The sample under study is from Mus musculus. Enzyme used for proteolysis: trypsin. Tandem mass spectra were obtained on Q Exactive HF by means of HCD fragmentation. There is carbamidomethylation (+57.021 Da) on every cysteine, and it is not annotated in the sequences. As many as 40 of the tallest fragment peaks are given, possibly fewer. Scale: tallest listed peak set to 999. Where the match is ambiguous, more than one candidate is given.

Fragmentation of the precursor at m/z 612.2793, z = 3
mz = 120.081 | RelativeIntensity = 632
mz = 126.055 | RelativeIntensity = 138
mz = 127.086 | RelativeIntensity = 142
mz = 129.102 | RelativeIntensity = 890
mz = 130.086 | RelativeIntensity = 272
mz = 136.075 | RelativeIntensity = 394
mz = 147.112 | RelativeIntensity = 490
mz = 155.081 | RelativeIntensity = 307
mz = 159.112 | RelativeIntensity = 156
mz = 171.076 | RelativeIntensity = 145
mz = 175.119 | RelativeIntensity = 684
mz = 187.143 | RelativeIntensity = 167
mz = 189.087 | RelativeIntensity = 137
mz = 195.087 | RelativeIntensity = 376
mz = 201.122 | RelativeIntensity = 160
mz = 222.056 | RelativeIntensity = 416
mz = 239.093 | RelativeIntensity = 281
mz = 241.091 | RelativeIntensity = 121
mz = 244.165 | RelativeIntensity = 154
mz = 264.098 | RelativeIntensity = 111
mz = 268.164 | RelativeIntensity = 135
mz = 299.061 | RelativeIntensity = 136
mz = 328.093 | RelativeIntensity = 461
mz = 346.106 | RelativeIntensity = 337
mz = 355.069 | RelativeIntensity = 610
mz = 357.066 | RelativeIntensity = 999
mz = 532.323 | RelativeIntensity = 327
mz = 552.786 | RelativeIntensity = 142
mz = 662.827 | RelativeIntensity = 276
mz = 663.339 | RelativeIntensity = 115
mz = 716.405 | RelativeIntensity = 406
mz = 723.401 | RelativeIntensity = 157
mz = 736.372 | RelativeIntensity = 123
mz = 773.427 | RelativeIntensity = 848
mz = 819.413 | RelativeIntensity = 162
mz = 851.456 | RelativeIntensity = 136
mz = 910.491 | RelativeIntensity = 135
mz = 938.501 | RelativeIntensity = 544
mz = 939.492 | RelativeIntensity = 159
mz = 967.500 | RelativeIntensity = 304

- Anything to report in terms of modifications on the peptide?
  Yep: oxidation on M3.

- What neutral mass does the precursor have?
  With 1.00728 as the proton mass, (m/z − 1.00728) × 3 = 1833.816 Da.

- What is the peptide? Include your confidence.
  ESM[+15.9949]FGYHGHGPSPFLR [99%]

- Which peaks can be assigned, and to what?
  120.081 (immonium F); 136.075 (immonium Y); 175.119 (y1); 189.087 (a2); 346.106 (b3-H2O); 532.323 (y4); 552.786 (y10^2); 662.827 (y12^2); 716.405 (y6); 736.372 (y13^2); 773.427 (y7); 910.491 (y8); 967.500 (y9)